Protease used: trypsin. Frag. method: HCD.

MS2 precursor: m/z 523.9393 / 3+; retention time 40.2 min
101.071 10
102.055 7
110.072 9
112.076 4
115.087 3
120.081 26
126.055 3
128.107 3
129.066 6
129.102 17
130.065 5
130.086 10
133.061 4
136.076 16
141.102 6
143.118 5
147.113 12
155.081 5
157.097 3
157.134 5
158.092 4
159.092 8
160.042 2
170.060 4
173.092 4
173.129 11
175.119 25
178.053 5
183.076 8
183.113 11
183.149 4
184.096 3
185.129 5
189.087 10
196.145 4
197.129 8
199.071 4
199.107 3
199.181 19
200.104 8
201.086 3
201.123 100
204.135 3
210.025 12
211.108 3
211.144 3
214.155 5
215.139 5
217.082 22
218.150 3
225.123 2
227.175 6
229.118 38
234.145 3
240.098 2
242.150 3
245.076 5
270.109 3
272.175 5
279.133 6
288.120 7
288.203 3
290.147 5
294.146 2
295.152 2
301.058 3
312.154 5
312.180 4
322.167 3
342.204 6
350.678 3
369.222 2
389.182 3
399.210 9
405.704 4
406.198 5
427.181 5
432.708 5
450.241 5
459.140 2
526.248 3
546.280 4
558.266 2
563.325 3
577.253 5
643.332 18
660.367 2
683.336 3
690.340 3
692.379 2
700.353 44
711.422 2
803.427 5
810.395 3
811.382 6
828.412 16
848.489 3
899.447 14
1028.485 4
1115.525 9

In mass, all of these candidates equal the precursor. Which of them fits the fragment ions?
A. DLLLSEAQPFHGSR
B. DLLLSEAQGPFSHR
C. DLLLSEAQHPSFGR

(B)
The b and y ion matches total 10 for A, 15 for B and 10 for C.

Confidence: 0.99
Labelled peaks: 101.071 -> Q immonium; 102.055 -> E immonium; 110.072 -> H immonium; 120.081 -> F immonium; 155.081 -> GP internal; 158.092 -> y1-17; 173.092 -> EA-28 internal; 175.119 -> y1; 183.076 -> EA-18 internal; 189.087 -> SE-28 internal; 199.071 -> SE-18 internal; 199.181 -> LL-28 internal; 200.104 -> AQ internal; 201.086 -> EA internal; 201.123 -> a2; 211.108 -> b2-18; 217.082 -> SE internal; 227.175 -> LL internal; 229.118 -> b2; 270.109 -> SEA-18 internal; 288.120 -> SEA internal; 295.152 -> y2-17; 312.180 -> y2; 322.167 -> y5^2; 342.204 -> b3; 350.678 -> y6^2; 389.182 -> GPFS internal; 399.210 -> y3; 405.704 -> y7-18^2; 406.198 -> y7-17^2; 546.280 -> y4; 558.266 -> y10^2; 643.332 -> y5; 700.353 -> y6; 810.395 -> y7-18; 811.382 -> y7-17; 828.412 -> y7; 899.447 -> y8; 1028.485 -> y9; 1115.525 -> y10